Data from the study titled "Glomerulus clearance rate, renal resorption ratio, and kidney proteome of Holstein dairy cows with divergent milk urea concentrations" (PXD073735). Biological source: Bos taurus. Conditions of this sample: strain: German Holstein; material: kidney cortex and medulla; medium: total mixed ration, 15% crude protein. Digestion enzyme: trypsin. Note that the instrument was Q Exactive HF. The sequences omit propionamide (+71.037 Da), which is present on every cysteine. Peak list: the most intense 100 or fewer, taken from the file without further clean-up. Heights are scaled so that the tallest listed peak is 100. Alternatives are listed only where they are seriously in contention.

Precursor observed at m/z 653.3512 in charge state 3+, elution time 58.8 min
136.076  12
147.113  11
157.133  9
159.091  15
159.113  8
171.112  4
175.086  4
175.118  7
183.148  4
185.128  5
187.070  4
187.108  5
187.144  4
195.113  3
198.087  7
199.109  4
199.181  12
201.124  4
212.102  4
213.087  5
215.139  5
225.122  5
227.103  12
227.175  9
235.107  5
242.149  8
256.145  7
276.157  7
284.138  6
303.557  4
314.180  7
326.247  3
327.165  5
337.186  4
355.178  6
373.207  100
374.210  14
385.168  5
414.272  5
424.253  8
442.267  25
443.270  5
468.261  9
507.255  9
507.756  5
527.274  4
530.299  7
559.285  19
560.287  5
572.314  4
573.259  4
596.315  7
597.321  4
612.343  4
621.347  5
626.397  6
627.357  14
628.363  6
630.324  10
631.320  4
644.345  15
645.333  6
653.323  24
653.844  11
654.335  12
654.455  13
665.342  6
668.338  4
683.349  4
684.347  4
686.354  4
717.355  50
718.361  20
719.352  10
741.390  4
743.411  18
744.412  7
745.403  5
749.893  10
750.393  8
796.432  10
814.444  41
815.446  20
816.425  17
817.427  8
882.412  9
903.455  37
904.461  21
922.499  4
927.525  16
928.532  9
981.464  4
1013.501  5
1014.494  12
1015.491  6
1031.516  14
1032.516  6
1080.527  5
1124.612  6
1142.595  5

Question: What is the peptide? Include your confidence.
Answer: KLAEW[Oxidation]VAIQSVSAWPEK
Probability correct: 90%
Alternatives: none in contention

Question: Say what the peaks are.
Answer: 147.113 is y1, 157.133 is int(LA-28), 159.091 is Imm-W, 171.112 is int(VA), 185.128 is int(LA), 187.108 is y3^2, 199.109 is int(PE-28), 227.103 is int(PE), 242.149 is int(IQ), 256.145 is int(WP-28), 276.157 is y2, 284.138 is int(WP), 355.178 is int(AWP), 373.207 is y3, 374.210 is y3 iso1, 414.272 is a4, 424.253 is b4-18, 442.267 is b4, 443.270 is b4 iso1, 507.255 is y9-18^2, 507.756 is y9-18^2 iso1, 559.285 is y4, 560.287 is y4 iso1, 612.343 is b11-18^2, 621.347 is b11^2, 630.324 is y5, 644.345 is b5, 717.355 is y6, 718.361 is y6 iso1, 743.411 is b6, 744.412 is b6 iso1, 749.893 is y13-18^2, 750.393 is y13-18^2 iso1, 796.432 is b7-18, 814.444 is b7, 815.446 is b7 iso1, 816.425 is y7, 817.427 is y7 iso1, 903.455 is y8, 904.461 is y8 iso1, 927.525 is b8, 928.532 is b8 iso1, 1013.501 is y9-18, 1014.494 is y9-17, 1015.491 is y9-17 iso1, 1031.516 is y9, 1032.516 is y9 iso1, 1124.612 is b10-18

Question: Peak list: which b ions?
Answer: b4, b5, b6, b7, b8 and b11.

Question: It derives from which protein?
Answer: Cytosolic non-specific dipeptidase (CNDP2, Q3ZC84), residues 21 to 37.

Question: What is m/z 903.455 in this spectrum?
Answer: m/z 903.455 is identified as y8, representing the last 8 residues (SVSAWPEK), charge 1+.

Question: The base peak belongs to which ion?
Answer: At m/z 373.207 the ion is y3, which denotes the last 3 residues (PEK), charge 1+.